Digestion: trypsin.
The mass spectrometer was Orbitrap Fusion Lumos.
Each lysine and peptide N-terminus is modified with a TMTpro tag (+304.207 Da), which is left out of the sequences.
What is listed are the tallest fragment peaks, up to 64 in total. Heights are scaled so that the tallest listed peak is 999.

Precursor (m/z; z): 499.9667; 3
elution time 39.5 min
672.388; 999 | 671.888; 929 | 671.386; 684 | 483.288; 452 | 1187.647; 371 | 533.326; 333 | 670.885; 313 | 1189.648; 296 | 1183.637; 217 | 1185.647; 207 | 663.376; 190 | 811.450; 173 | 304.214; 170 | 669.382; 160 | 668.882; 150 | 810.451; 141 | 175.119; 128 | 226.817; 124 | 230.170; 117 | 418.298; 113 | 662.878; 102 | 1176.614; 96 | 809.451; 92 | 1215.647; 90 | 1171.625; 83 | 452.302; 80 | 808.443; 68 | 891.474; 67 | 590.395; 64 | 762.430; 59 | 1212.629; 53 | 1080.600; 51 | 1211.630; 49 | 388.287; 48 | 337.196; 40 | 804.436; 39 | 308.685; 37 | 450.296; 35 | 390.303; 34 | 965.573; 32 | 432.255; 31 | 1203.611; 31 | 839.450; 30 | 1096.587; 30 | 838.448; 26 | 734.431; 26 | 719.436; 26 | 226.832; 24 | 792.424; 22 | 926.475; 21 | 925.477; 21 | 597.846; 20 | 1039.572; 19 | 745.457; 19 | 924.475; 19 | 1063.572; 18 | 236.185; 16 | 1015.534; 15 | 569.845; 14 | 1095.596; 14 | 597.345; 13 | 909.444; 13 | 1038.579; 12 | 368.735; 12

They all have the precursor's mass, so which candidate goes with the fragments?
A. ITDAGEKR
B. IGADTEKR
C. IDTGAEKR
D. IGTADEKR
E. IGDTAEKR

C, i.e. IDTGAEKR. Series b and y, matched ions: 7 for A, 7 for B, 10 for C, 7 for D and 7 for E.

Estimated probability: 0.98
Explained peaks: y6^2 at 483.288 | b2 at 533.326 | y2^2 at 304.214 | y1 at 175.119 | b1 at 418.298 | b6 at 891.474 | y2-NH3 at 590.395 | b5 at 762.430 | y7 at 1080.600 | a1 at 390.303 | y6 at 965.573 | a5 at 734.431 | y3-NH3 at 719.436 | y7-NH3 at 1063.572 | y3^2 at 368.735